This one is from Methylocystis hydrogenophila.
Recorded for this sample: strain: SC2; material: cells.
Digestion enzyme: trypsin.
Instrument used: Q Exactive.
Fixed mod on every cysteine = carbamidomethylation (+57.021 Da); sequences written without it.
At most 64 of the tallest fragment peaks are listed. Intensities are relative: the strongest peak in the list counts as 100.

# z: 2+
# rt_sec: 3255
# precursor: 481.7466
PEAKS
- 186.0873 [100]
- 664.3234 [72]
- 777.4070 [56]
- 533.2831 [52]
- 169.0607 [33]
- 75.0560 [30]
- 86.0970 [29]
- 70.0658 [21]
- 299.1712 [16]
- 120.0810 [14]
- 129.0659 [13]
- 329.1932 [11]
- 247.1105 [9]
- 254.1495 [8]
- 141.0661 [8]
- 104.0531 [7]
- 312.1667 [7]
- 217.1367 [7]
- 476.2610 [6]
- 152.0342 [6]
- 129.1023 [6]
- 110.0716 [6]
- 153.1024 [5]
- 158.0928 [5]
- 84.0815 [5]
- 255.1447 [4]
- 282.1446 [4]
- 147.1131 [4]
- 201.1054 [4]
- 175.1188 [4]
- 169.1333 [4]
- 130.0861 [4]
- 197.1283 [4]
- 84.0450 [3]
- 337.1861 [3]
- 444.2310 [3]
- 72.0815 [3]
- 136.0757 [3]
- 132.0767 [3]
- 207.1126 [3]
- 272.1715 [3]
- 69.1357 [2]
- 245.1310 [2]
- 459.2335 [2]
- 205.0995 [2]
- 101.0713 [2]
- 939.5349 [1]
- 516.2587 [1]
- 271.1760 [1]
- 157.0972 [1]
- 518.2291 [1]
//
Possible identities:
1) GQIMGFGPR (prob. 99%)
Calculated monoisotopic mass: 961.4804 Da
Error: -1.8 ppm
Matched intensity: 77%
Bond coverage: 7 of 8
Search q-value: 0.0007
Neutral mass: 961.479 Da
Residues the ladder does not order: G1-Q2
Interpreted peaks:
70.07 P immonium
84.05 Q-NH3 immonium
86.10 L/I immonium
101.07 Q immonium
104.05 M immonium
120.08 F immonium
158.09 a2
169.06 b2-NH3
175.12 y1
186.09 b2
217.14 internal IM-CO
245.13 internal IM
255.14 y2-NH3
271.18 a3
272.17 y2
282.14 b3-NH3
299.17 b3
312.17 y3-NH3
329.19 y3
459.23 y4-NH3
476.26 y4
516.26 y5-NH3
533.28 y5
664.32 y6
777.41 y7